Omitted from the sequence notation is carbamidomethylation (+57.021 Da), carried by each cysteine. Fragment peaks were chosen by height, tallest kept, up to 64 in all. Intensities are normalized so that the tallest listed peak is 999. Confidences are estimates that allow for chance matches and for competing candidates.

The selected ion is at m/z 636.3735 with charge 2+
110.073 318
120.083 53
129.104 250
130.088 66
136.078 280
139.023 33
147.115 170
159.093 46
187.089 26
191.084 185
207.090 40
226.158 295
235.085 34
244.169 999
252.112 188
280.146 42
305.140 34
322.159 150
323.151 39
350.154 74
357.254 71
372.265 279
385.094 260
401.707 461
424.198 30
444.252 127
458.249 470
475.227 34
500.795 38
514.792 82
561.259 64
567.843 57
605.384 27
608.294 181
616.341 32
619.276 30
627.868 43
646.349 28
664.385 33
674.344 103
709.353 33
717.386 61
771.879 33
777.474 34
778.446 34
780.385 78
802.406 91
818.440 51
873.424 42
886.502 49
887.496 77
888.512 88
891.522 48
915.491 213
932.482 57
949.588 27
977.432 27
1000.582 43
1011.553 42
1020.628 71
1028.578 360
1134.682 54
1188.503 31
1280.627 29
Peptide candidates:
- HNATHIQIIPK 99%
Mods: none
Calculated mass: 1270.7146 Da
Backbone bonds with an ion: 10 of 10
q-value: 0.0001
Organism: Carnobacterium maltaromaticum
Measured neutral mass: 1270.732 Da
Residues the ladder does not order: none
Peak annotations:
110.073 318 imm H
120.083 53 ?
129.104 250 y1-H2O
130.088 66 y1-NH3
136.078 280 ?
139.023 33 ?
147.115 170 y1
159.093 46 ?
187.089 26 ?
191.084 185 ?
207.090 40 ?
226.158 295 y2-H2O
235.085 34 b2-NH3
244.169 999 y2
252.112 188 b2
280.146 42 ?
305.140 34 b3-H2O
322.159 150 ?
323.151 39 b3
350.154 74 ?
357.254 71 y3
372.265 279 ?
385.094 260 ?
401.707 461 b7(2+)
424.198 30 b4
444.252 127 ?
458.249 470 b8(2+)
475.227 34 ?
500.795 38 ?
514.792 82 b9(2+)
561.259 64 b5
567.843 57 y10(2+)
605.384 27 ?
608.294 181 ?
616.341 32 ?
619.276 30 ?
627.868 43 ?
646.349 28 a6
664.385 33 ?
674.344 103 b6
709.353 33 ?
717.386 61 ?
771.879 33 ?
777.474 34 ?
778.446 34 ?
780.385 78 ?
802.406 91 b7
818.440 51 ?
873.424 42 ?
886.502 49 ?
887.496 77 a8
888.512 88 ?
891.522 48 ?
915.491 213 b8
932.482 57 ?
949.588 27 y8
977.432 27 ?
1000.582 43 a9
1011.553 42 b9-NH3
1020.628 71 y9
1028.578 360 b9
1134.682 54 y10
1188.503 31 ?
1280.627 29 ?
Likely interfering peptide: YWAAHNSFNTTEDPKK/3 at m/z 636.97, with b2 350.154, y3 372.265, y5 616.341, y6 717.386, y7 818.440, y8 932.482, y11 1280.627

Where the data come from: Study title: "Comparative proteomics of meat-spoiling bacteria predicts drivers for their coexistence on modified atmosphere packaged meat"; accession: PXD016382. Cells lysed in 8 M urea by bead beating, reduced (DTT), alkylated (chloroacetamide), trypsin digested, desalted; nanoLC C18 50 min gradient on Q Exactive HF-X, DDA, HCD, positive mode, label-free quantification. Sample conditions: material: bacterial cells; medium: meat simulation medium; time: exponential growth phase. enzyme=trypsin. Tandem mass spectra were obtained on Q Exactive HF-X by means of HCD fragmentation.